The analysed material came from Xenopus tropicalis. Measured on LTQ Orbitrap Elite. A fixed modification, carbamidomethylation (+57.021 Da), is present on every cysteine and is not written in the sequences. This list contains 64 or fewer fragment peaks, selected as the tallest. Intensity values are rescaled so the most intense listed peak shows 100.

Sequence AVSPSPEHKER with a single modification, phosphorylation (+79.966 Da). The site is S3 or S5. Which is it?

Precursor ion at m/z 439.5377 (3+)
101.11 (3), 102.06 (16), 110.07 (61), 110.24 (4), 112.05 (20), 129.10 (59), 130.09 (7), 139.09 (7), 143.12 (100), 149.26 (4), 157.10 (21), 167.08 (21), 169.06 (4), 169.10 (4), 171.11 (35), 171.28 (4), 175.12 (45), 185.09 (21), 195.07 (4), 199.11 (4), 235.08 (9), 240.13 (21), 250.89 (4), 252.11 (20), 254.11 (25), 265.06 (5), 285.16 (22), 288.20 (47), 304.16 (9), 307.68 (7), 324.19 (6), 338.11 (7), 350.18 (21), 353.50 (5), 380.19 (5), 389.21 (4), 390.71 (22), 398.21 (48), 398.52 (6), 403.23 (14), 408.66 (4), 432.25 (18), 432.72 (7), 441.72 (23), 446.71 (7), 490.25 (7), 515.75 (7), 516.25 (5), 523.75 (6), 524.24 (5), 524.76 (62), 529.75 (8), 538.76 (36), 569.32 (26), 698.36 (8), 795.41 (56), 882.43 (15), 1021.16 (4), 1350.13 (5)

The ion evidence from b3 at 338.11, y7²⁺ at 441.72 and y8²⁺ at 490.25 matches a modified S3 and not a modification on S5. site: S3 | peptide: AVS(ph)PSPEHKER.

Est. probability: 99%
Ions assigned: y1 +R (175.12); y2 +E (304.16); y3 +K (432.25); y4 +H (569.32); y4²⁺ (285.16); y5 +E (698.36); y6 +P (795.41); y6²⁺ (398.21); y7²⁺ +S (441.72); y8²⁺ +P (490.25); b2 +AV (171.11); b3 +S(ph) (338.11); y6-H2O²⁺ (389.21); y7-H2O²⁺ (432.72); y9-H3PO4²⁺ (524.76); b3-H3PO4 (240.13); a2 (143.12); int(PS-CO) (157.10); int(PS-H2O) (167.08); int(PS) (185.09); int(S(ph)P) (265.06); int(EHKE) (524.24); imm(K) (101.11); imm(E) (102.06); imm(H) (110.07)